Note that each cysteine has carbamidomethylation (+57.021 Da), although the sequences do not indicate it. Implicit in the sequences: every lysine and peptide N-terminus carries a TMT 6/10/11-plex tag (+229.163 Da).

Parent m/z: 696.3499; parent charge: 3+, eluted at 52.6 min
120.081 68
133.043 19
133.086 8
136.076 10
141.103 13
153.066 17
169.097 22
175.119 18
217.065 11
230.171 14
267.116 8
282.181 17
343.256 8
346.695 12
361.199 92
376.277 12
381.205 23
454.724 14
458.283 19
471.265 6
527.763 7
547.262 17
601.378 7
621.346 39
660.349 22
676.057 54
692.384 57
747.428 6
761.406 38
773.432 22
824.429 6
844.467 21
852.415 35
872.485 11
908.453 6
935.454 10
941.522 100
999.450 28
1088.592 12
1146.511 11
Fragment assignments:
| m/z | ion |
|---|---|
| 175.119 | y1 +R |
| 361.199 | y2 +W |
| 547.262 | y4 +AD |
| 660.349 | y5 +I |
| 773.432 | y6 +L |
| 844.467 | y7 +A |
| 941.522 | y8 +P |
| 471.265 | y8²⁺ |
| 1088.592 | y9 +F |
| 458.283 | b2 +DL |
| 621.346 | b3 +Y |
| 692.384 | b4 +A |
| 852.415 | b5 +C |
| 999.450 | b6 +M[Oxidation] |
| 1146.511 | b7 +F |
| 935.454 | b6-CH4SO |
| 141.103 | internal PA-CO |
| 169.097 | internal PA |
| 282.181 | internal PAL |
| 120.081 | Imm-F |
| 133.043 | Imm-C(cam) |
| 136.076 | Imm-Y |
| 230.171 | tag ion |
First choice: DLYACM[Oxidation]FPALIADWR
Match probability: 98%
Other contenders: none close
Modified residues: oxidation on M6
Calculated mass: 2086.0219 Da
Backbone bonds with an ion: 12 of 14
From protein: Sialate O-acetylesterase (Siae, A0A0A0MY22)
Residues: 314-328
Order taken from the database: D1-L2, A12-D13

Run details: The sample was taken from Rattus norvegicus. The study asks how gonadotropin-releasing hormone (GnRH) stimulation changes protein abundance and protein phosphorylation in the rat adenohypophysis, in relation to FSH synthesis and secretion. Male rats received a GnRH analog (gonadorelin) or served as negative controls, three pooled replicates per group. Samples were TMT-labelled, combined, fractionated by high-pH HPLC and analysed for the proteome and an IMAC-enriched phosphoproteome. Conditions of this sample: material: adenohypophysis; multiplexed conditions: negative control and GnRH (gonadorelin) treated. Digestion: trypsin. Setup: Q Exactive HF, HCD.